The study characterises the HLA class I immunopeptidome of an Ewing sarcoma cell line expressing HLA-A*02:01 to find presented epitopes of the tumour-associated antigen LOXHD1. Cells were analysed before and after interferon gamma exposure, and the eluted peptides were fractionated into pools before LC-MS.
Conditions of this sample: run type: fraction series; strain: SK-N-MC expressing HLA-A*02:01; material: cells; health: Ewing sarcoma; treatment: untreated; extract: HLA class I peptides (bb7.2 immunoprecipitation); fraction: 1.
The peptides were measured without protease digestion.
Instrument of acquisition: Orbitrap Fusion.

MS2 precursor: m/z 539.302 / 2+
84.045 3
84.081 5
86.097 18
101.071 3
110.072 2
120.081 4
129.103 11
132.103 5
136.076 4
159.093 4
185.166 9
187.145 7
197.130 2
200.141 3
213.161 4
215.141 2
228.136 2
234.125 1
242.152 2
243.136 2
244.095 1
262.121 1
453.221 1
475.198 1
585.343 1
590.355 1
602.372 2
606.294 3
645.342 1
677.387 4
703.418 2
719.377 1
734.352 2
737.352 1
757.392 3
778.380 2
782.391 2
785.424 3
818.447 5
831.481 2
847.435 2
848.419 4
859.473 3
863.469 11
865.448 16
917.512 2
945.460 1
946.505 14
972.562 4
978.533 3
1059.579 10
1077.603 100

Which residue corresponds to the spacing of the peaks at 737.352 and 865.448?
The match is lysine (K): gap 128.096, residue mass 128.095.

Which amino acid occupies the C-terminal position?
Leucine or isoleucine, L/I.

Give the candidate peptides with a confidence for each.
VLKNFTDQL 99%

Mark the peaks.
1077.603 p | 86.097 imm. L/I | 865.448 y7 | 946.505 b8 | 185.166 a2 | 84.081 imm. K-NH3 | 818.447 b7 | 132.103 y1 | 213.161 b2 | 120.081 imm. F | 848.419 y7-NH3 | 978.533 y8 | 84.045 imm. Q-NH3 | 101.071 imm. Q | 242.152 y2-H2O | 243.136 y2-NH3 | 703.418 b6 | 602.372 b5 | 847.435 y7-H2O | 585.343 b5-NH3 | 737.352 y6

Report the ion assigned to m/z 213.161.
m/z 213.161 is identified as b2, representing the first 2 residues (VL), charge 1+.

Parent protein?
Protein argonaute-1 (AGO1, Q9UL18), residues 464 to 472.

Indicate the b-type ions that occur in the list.
b2, b5, b6, b7 and b8.